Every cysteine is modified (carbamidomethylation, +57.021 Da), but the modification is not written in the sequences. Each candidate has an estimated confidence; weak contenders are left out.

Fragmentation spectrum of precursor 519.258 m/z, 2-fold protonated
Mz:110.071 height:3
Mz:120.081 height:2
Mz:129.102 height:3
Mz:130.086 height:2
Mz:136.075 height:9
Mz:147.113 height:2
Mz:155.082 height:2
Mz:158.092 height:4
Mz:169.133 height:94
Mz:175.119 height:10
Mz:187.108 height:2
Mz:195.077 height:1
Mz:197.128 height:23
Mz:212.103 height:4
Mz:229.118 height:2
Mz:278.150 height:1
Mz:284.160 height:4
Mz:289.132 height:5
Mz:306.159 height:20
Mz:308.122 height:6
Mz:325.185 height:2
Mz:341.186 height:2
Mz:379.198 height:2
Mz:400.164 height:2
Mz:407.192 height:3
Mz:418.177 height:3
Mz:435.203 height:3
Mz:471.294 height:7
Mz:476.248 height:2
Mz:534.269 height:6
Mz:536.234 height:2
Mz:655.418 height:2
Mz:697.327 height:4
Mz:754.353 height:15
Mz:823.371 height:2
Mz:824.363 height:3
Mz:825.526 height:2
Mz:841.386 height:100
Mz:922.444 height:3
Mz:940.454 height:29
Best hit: PVSGYVEMR
Assignment confidence: 0.99
Modified residues: none; Elemental formula: C45H72N12O14S; Monoisotopic mass: 1036.5012 Da; Intensity explained: 90%; Backbone bonds with an ion: 8 of 8; From protein: NADH-quinone oxidoreductase subunit C (nuoC, Q1LPW1); Taxon: Cupriavidus metallidurans; Observed mass: 1036.501 Da
Fragment annotation:
Mz:110.071 height:3 id:unassigned
Mz:120.081 height:2 id:unassigned
Mz:129.102 height:3 id:unassigned
Mz:130.086 height:2 id:unassigned
Mz:136.075 height:9 id:Y immonium
Mz:147.113 height:2 id:unassigned
Mz:155.082 height:2 id:unassigned
Mz:158.092 height:4 id:y1-NH3
Mz:169.133 height:94 id:a2
Mz:175.119 height:10 id:y1
Mz:187.108 height:2 id:internal VS
Mz:195.077 height:1 id:unassigned
Mz:197.128 height:23 id:b2
Mz:212.103 height:4 id:unassigned
Mz:229.118 height:2 id:internal VE
Mz:278.150 height:1 id:unassigned
Mz:284.160 height:4 id:b3
Mz:289.132 height:5 id:y2-NH3
Mz:306.159 height:20 id:y2
Mz:308.122 height:6 id:internal SGY
Mz:325.185 height:2 id:unassigned
Mz:341.186 height:2 id:b4
Mz:379.198 height:2 id:unassigned
Mz:400.164 height:2 id:unassigned
Mz:407.192 height:3 id:internal VSGY
Mz:418.177 height:3 id:y3-NH3
Mz:435.203 height:3 id:y3
Mz:471.294 height:7 id:unassigned
Mz:476.248 height:2 id:unassigned
Mz:534.269 height:6 id:y4
Mz:536.234 height:2 id:unassigned
Mz:655.418 height:2 id:unassigned
Mz:697.327 height:4 id:y5
Mz:754.353 height:15 id:y6
Mz:823.371 height:2 id:y7-H2O
Mz:824.363 height:3 id:y7-NH3
Mz:825.526 height:2 id:unassigned
Mz:841.386 height:100 id:y7
Mz:922.444 height:3 id:y8-H2O
Mz:940.454 height:29 id:y8

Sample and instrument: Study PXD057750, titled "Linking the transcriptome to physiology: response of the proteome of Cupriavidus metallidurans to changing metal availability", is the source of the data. The analysed material came from Cupriavidus metallidurans CH34. Recorded for this sample: medium: Tris-buffered mineral salt medium with sodium gluconate. Proteins were proteolysed with trypsin. These are HCD spectra acquired on Orbitrap Exploris 480.